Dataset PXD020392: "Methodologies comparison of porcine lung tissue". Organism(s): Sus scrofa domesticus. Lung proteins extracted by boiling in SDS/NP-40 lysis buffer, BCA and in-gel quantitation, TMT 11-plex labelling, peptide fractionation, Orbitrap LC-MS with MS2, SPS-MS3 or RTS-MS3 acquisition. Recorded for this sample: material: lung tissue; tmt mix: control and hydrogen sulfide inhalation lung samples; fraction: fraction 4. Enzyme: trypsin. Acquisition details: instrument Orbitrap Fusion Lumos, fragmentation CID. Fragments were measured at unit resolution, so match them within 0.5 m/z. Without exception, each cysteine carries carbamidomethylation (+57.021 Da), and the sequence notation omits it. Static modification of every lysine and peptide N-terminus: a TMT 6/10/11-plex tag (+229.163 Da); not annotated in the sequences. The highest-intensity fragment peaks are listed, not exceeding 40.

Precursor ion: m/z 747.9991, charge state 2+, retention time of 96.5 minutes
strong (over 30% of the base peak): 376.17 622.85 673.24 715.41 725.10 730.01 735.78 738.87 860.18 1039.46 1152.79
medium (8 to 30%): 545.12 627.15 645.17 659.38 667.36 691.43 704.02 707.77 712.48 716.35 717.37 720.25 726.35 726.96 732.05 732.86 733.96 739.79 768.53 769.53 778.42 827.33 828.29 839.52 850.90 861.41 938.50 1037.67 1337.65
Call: LLGNVIVVVLAR
Assignment confidence: fairly high, 90%
Alternatives: LLGNVLVVVLAR [very low, 10%]
The I/L forms fit the peaks equally well.
Calculated monoisotopic mass: 1493.9860 Da; Explained intensity: 18%; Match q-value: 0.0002; Observed mass: 1493.984 Da; Order taken from the database: G3-N4, V5-I6, V9-R12
Labelled peaks, taking the likeliest candidate:
m/z 627.15: b4
m/z 738.87: p-H2O++
m/z 839.52: b6
m/z 938.50: b7
m/z 1037.67: b8
m/z 1039.46: y10
m/z 1152.79: y11